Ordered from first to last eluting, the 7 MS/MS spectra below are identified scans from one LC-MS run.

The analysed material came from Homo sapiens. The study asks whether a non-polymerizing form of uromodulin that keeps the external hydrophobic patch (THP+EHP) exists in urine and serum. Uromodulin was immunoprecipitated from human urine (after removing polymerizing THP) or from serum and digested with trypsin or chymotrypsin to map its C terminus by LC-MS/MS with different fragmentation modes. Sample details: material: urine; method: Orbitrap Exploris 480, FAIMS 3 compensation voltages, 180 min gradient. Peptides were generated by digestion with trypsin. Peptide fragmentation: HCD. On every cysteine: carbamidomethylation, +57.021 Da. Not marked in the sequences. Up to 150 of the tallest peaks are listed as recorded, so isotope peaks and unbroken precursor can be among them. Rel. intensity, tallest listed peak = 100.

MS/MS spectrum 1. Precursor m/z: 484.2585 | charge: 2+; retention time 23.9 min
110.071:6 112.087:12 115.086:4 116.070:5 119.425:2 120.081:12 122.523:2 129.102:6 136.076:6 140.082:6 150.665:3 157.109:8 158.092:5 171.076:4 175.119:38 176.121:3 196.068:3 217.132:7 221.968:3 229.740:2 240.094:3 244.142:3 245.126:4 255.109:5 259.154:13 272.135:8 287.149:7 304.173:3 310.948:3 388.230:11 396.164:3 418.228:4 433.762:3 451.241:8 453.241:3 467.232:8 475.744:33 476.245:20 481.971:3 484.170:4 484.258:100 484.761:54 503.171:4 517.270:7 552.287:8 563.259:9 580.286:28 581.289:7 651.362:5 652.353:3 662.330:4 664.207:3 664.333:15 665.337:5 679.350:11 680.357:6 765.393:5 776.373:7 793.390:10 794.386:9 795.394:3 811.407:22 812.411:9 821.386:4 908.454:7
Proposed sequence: RFFEVNR - almost certain, 99%
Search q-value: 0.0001 | Protein's organism: Homo sapiens
Annotated peaks:
immonium R-NH3	112.087
immonium F	120.081
y1-H2O+	157.109
y1-NH3+	158.092
y1+	175.119
y1+ isotope	176.121
y2-NH3+	272.135
b2-NH3+	287.149
b2+	304.173
y3+	388.230
b3+	451.241
prec-NH3++	475.744
prec-NH3++ isotope	476.245
prec++	484.258
prec++ isotope	484.761
y4+	517.270
a4+	552.287
b4-NH3+	563.259
b4+	580.286
b4+ isotope	581.289
a5+	651.362
b5-NH3+	662.330
y5+	664.333
y5+ isotope	665.337
b5+	679.350
b5+ isotope	680.357
b6-NH3+	776.373
b6+	793.390
y6+	811.407
y6+ isotope	812.411

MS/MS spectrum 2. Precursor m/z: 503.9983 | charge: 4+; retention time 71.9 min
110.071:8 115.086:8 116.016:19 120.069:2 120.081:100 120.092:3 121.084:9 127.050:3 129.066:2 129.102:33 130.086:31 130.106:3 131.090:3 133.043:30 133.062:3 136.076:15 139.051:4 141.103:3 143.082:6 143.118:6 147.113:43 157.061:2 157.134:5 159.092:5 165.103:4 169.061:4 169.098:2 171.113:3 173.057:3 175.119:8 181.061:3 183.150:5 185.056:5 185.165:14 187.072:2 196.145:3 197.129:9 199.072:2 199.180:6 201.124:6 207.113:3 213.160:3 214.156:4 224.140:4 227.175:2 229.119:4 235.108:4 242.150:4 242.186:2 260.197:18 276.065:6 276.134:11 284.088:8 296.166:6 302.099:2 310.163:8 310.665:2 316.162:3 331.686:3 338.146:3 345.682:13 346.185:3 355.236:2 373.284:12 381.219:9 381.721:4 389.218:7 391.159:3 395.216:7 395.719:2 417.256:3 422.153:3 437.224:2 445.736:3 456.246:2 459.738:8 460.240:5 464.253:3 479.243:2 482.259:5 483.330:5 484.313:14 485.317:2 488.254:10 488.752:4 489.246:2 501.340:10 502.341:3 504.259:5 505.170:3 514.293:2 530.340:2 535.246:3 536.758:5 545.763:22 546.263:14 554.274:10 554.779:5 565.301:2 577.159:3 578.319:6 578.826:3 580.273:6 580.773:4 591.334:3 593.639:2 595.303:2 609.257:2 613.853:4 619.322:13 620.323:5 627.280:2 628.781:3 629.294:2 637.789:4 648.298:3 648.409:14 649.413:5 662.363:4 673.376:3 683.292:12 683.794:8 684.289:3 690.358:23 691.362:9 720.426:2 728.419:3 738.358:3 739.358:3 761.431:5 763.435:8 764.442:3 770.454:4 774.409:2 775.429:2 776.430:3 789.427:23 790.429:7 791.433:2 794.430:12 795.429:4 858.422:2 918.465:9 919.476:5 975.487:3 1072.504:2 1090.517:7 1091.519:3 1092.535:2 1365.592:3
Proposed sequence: (pyro)-QLKEHAVEGDCDFQLLK - almost certain, 99%
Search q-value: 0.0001 | Protein's organism: Homo sapiens
Annotated peaks:
immonium H	110.071
immonium F	120.081
immonium F isotope	121.084
y1-H2O+	129.102
y1-NH3+	130.086
y1-H2O+ isotope	130.106
y1-NH3+ isotope	131.090
immonium C(cam)	133.043
int(AV-CO)	143.118
y1+	147.113
int(EG-H2O)	169.061
int(AV)	171.113
int(GD)	173.057
int(EG)	187.072
a2+	197.129
int(LL-CO)	199.180
int(VE-CO)	201.124
b5+++	207.113
int(QL-CO)	214.156
int(LL)	227.175
int(VE)	229.119
int(QL)	242.150
y2-H2O+	242.186
y2+	260.197
int(DC)	276.065
int(FQ)	276.134
int(EGD-H2O)	284.088
int(EGD)	302.099
b5++	310.163
b5++ isotope	310.665
int(EHA)	338.146
b6++	345.682
b6++ isotope	346.185
int(QLL)	355.236
y3+	373.284
int(FQL)	389.218
int(DFQ)	391.159
b7++	395.216
b7++ isotope	395.719
b8++	459.738
b8++ isotope	460.240
b4-H2O+	464.253
b9-H2O++	479.243
b4+	482.259
y4-H2O+	483.330
y4-NH3+	484.313
y4-NH3+ isotope	485.317
b9++	488.254
b9++ isotope	488.752
y4+	501.340
y4+ isotope	502.341
b10-H2O++	536.758
b10++	545.763
b10++ isotope	546.263
b5+	619.322
b5+ isotope	620.323
y5+	648.409
y5+ isotope	649.413
a6+	662.363
b12++	683.292
b12++ isotope	683.794
b6+	690.358
b6+ isotope	691.362
a7+	761.431
y6+	763.435
y6+ isotope	764.442
b7+	789.427
b7+ isotope	790.429
b7+ 2nd isotope	791.433
b8+	918.465
b8+ isotope	919.476
b9+	975.487
b10-H2O+	1072.504
b10+	1090.517
b10+ isotope	1091.519

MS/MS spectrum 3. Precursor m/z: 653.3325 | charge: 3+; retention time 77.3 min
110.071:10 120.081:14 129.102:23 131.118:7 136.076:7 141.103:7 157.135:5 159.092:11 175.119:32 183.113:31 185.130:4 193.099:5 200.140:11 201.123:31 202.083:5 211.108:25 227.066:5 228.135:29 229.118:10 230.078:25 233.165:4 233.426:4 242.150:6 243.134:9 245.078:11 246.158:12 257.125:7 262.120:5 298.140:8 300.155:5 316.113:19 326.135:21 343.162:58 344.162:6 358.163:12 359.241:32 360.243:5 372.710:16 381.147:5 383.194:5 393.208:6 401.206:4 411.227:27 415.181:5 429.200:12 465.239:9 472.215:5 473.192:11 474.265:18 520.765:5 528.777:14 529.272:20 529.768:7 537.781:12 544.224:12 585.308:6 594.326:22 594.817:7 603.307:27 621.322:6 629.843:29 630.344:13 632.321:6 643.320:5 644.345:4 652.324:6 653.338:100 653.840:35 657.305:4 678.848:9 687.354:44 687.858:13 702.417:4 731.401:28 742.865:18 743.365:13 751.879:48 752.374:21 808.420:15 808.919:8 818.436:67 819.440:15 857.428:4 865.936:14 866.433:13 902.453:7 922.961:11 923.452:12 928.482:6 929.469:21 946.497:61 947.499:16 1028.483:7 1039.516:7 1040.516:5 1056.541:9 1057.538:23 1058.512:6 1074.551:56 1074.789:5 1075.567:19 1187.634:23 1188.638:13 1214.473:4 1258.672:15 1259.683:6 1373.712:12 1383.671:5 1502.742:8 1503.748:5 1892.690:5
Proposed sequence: LNSVGNDLSRKM(ox)AFFSR - highly likely, 90%
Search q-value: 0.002 | Protein's organism: Homo sapiens
Annotated peaks:
immonium F	120.081
y1+	175.119
a2+	200.140
b2-NH3+	211.108
b2+	228.135
b3-NH3+	298.140
int(NDL)	343.162
int(NDL) isotope	344.162
b10++	528.777
b6+	585.308
y10-NH3++	621.322
y10++	629.843
y10++ isotope	630.344
prec+++	653.338
y11-NH3++	678.848
y11++	687.354
y11++ isotope	687.858
y15-NH3++	857.428
y15++	865.936
y15++ isotope	866.433
y7+	902.453
y16++	922.961
b10-NH3+	1039.516
b10-NH3+ isotope	1040.516
b10+	1056.541
y10+	1258.672
y10+ isotope	1259.683
y11+	1373.712

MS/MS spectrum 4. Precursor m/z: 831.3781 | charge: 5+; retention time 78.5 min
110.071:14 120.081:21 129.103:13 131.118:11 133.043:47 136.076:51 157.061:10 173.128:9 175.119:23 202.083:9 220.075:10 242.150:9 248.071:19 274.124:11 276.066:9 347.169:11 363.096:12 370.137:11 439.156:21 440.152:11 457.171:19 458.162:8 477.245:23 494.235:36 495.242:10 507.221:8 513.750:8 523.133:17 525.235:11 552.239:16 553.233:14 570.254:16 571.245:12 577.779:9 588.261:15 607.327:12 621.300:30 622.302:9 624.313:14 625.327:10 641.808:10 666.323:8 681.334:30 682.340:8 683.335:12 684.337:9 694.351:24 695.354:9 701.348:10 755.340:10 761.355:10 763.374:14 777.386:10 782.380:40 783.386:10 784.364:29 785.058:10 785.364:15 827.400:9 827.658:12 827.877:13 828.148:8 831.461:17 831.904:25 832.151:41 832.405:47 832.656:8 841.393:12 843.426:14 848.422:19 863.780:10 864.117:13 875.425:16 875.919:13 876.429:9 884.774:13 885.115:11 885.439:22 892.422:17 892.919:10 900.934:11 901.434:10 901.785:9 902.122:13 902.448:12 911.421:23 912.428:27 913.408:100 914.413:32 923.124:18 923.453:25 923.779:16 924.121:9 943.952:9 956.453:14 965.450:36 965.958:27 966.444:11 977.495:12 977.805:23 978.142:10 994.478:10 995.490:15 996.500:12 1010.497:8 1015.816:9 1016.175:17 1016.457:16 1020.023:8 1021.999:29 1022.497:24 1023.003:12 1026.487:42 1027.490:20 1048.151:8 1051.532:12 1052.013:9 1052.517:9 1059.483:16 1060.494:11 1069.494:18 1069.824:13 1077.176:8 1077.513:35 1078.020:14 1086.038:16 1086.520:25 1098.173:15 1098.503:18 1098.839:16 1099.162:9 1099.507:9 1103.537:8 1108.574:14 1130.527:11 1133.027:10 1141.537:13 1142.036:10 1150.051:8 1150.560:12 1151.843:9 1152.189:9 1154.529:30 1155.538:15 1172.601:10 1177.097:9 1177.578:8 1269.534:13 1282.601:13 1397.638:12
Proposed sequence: EGSNSLICSCDYDGGSVHISKHPTQHNLFAM(ox)SLFGDR - highly likely, 90%
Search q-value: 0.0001 | Protein's organism: Homo sapiens
Annotated peaks:
immonium H	110.071
immonium F	120.081
immonium C(cam)	133.043
immonium Y	136.076
y1+	175.119
int(GGS)	202.083
y3+	347.169
int(SCD)	363.096
b4-H2O+	370.137
b5-H2O+	457.171
b5-NH3+	458.162
y4+	494.235
y4+ isotope	495.242
b6-H2O+	570.254
b6-NH3+	571.245
y10-H2O++	577.779
b6+	588.261
y5+	607.327
b7-H2O+	683.335
b7-H2O+ isotope	684.337
y6+	694.351
y6+ isotope	695.354
b7+	701.348
y7-CH4SO+	777.386
y7+	841.393
y15-CH4SO++	843.426
y15++	875.425
y24+++	884.774
y24+++ isotope	885.115
y8+	912.428
y25+++	923.124
y25+++ isotope	923.453
y16++	943.952
y9-CH4SO+	995.490
y9-CH4SO+ isotope	996.500
y27+++	1015.816
y18++	1051.532
y9+	1059.483
y9+ isotope	1060.494
y29+++	1098.173
y29+++ isotope	1098.503
y29+++ 2nd isotope	1098.839
y10-CH4SO+	1108.574
y10+	1172.601

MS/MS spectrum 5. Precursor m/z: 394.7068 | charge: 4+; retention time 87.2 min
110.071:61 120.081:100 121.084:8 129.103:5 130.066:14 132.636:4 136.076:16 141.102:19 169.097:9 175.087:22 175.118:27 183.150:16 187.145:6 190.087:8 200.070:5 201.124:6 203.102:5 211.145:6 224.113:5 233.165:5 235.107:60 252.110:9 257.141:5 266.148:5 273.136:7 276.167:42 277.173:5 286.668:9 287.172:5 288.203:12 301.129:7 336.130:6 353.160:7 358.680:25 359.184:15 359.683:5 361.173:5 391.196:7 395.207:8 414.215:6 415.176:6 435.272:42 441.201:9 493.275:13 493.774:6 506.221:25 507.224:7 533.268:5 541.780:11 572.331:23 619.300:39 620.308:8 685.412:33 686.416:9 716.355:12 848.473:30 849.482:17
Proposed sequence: DFLTNHYLHFLR - almost certain, 99%
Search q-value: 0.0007 | Protein's organism: Homo sapiens
Annotated peaks:
immonium H	110.071
immonium F	120.081
immonium F isotope	121.084
immonium Y	136.076
y1+	175.118
int(NH-CO)	224.113
a2+	235.107
int(NH)	252.110
int(HY-CO)	273.136
y4++	286.668
y4++ isotope	287.172
y2+	288.203
int(HY)	301.129
int(HYL)	414.215
y3+	435.272
y7++	493.275
y7++ isotope	493.774
y8-NH3++	541.780
y4+	572.331
y5+	685.412
y5+ isotope	686.416
y6+	848.473
y6+ isotope	849.482

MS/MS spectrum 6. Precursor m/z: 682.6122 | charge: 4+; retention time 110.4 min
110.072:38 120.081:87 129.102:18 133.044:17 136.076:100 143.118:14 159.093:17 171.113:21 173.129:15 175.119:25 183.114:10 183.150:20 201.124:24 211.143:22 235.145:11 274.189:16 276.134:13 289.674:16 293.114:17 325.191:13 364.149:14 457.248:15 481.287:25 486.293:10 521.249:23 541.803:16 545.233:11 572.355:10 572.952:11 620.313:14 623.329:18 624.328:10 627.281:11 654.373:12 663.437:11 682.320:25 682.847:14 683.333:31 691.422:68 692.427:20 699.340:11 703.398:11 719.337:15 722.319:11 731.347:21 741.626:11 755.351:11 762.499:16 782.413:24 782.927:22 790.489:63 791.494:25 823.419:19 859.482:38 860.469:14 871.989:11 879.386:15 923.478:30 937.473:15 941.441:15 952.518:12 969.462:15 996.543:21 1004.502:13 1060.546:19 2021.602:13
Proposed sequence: RPAGVPLVYEALSWQHGVFVGAAM(ox)R - highly likely, 90%
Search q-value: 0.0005 | Protein's organism: Homo sapiens
Annotated peaks:
immonium H	110.072
immonium F	120.081
immonium Y	136.076
immonium W	159.093
int(LS-CO)	173.129
y1+	175.119
int(LS-H2O)	183.114
int(PL-CO)	183.150
int(LS)	201.124
int(PL)	211.143
b6++	289.674
int(YE)	293.114
int(YEA)	364.149
y5-CH4SO+	457.248
b5+	481.287
y5+	521.249
b10++	541.803
y6+	620.313
b7+	691.422
b7+ isotope	692.427
y13++	731.347
a8+	762.499
b8+	790.489
b8+ isotope	791.494
y15++	823.419
y9-CH4SO+	859.482
y9+	923.478
y17-CH4SO++	937.473
y17++	969.462
y10+	1060.546

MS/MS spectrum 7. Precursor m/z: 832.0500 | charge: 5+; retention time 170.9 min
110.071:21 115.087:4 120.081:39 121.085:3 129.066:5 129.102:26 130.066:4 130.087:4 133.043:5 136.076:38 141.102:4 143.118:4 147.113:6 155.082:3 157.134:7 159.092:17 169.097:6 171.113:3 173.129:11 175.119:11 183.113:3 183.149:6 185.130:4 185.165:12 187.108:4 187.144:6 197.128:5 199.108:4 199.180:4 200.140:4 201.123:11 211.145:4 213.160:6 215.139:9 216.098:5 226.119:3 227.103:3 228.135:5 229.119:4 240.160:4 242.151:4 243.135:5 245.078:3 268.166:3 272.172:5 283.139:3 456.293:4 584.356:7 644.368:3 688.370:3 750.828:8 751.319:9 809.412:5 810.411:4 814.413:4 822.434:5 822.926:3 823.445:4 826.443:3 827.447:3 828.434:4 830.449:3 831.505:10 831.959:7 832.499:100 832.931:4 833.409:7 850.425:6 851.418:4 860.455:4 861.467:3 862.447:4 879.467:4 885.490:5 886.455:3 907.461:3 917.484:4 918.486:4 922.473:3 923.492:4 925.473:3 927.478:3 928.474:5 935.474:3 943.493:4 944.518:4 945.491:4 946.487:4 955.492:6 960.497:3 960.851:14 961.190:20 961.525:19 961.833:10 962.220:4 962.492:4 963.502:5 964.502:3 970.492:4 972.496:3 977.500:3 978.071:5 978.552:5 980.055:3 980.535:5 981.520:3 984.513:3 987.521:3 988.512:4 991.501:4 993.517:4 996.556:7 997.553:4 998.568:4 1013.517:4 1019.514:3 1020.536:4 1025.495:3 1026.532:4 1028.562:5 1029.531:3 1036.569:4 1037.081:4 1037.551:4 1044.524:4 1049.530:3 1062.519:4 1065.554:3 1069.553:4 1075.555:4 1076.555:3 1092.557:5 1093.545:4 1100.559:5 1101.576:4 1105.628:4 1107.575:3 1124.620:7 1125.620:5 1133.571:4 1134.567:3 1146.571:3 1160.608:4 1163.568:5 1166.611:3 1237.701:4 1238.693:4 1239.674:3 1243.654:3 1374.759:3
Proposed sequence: LTLNFNM(ox)LEALPEGLFQHLAALESLHLQGNQLQALPR - highly likely, 90%
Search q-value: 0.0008 | Protein's organism: Homo sapiens
Annotated peaks:
immonium H	110.071
immonium F	120.081
immonium F isotope	121.085
y1+	175.119
a2+	187.144
b2-H2O+	197.128
b2+	215.139
y2+	272.172
y4+	456.293
y5+	584.356
prec-H2O^5	828.434
b7+	850.425
y24+++	885.490
y17++	944.518
b8-H2O+	945.491
b8-NH3+	946.487
y26+++	960.851
y26+++ isotope	961.190
y26+++ 2nd isotope	961.525
b8+	963.502
b8+ isotope	964.502
y18++	980.055
y9+	996.556
y9+ isotope	997.553
y19++	1036.569
b9+	1092.557
y10-NH3+	1107.575
y10+	1124.620
y10+ isotope	1125.620
b10-NH3+	1146.571
y21-NH3++	1160.608
b10+	1163.568
y11+	1237.701
y12+	1374.759